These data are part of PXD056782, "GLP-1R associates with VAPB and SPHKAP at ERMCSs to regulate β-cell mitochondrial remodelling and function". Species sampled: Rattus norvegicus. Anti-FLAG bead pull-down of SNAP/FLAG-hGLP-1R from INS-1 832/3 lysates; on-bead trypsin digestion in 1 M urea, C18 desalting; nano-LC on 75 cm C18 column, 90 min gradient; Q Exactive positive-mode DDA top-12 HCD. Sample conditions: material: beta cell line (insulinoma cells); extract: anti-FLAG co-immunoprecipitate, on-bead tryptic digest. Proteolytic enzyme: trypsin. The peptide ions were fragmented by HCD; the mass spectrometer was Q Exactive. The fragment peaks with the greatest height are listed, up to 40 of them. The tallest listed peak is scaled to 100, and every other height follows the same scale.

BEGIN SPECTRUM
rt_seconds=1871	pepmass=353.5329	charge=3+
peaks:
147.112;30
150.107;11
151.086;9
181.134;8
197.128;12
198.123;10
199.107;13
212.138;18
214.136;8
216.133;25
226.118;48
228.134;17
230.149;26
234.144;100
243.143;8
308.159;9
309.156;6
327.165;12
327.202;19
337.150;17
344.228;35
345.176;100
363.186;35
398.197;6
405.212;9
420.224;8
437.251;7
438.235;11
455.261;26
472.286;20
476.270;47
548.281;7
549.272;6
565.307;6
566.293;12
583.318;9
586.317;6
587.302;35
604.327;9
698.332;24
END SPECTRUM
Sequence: KTPQQLESK
Assignment confidence: very strong, 99%
PTMs: none; Monoisotopic mass: 1057.5768 Da; Intensity explained: 76%; Cleavages seen: 7 of 8; Residues whose order the peaks leave open: K1-T2
Peak assignments:
| m/z | ion |
|---|---|
| 147.112 | y(1) |
| 234.144 | y(2) |
| 363.186 | y(3) |
| 476.270 | y(4) |
| 604.327 | y(5) |
| 230.149 | b(2) |
| 327.202 | b(3) |
| 455.261 | b(4) |
| 228.134 | b(4)(2+) |
| 583.318 | b(5) |
| 216.133 | y(2)-H2O |
| 345.176 | y(3)-H2O |
| 586.317 | y(5)-H2O |
| 587.302 | y(5)-NH3 |
| 212.138 | b(2)-H2O |
| 437.251 | b(4)-H2O |
| 438.235 | b(4)-NH3 |
| 565.307 | b(5)-H2O |
| 566.293 | b(5)-NH3 |
| 198.123 | internal PQ-CO |
| 199.107 | internal TP |
| 226.118 | internal PQ |
| 309.156 | internal TPQ-H2O |
| 327.165 | internal TPQ |